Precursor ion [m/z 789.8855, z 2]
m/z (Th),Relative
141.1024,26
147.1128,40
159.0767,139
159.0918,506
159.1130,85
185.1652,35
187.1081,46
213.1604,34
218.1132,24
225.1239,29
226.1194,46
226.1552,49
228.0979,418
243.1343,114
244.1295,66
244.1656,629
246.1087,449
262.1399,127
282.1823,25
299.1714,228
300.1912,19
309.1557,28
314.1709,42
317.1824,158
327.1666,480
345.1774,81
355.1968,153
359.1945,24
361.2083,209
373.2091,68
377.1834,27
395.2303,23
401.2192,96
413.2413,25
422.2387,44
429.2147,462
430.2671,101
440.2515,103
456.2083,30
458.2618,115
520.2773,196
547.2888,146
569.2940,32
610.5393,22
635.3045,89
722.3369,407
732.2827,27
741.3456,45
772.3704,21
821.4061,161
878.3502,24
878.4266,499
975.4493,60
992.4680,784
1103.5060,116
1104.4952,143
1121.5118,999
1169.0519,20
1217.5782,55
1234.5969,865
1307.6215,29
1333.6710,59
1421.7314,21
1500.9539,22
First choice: TGSVLENGVSDFEPK [99%]
Chemical formula: C68H107N17O26
Precursor error: -0.6 ppm
Matched intensity: 78%
Bonds covered: 13 of 14
Protein's organism: Mus musculus
Precursor neutral mass: 1577.756 Da
Order not fixed by the main ion series: T1-G2
Assigned peaks:
147.1128  y1
244.1656  y2
373.2091  y3
520.2773  y4
635.3045  y5
722.3369  y6
821.4061  y7
878.4266  y8
992.4680  y9
1121.5118  y10
1234.5969  y11
1333.6710  y12
159.0767  b2
246.1087  b3
345.1774  b4
458.2618  b5
226.1552  y2-18
355.1968  y3-18
975.4493  y9-17
1103.5060  y10-18
1104.4952  y10-17
1217.5782  y11-17
228.0979  b3-18
327.1666  b4-18
440.2515  b5-18
569.2940  b6-18
741.3456  b8-17
218.1132  a3
317.1824  a4
430.2671  a5
159.1130  internal-SV-28
185.1652  internal-VL-28
187.1081  internal-SV
213.1604  internal-VL
225.1239  internal-LE-18
226.1194  internal-GSV-18
243.1343  internal-LE
244.1295  internal-GSV
282.1823  internal-SVL-18
300.1912  internal-SVL

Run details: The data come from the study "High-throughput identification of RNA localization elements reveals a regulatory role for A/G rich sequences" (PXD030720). The sample under study is from Mus musculus. Conditions of this sample: material: RNA pull-down eluate from differentiated neuronal cell lysate; extract: desthiobiotinylated RNA affinity purification. Digestion enzyme: trypsin. What were the spectra measured on? Q Exactive HF. Fragment peaks have been charge-reduced to 1+ wherever their charge could be determined.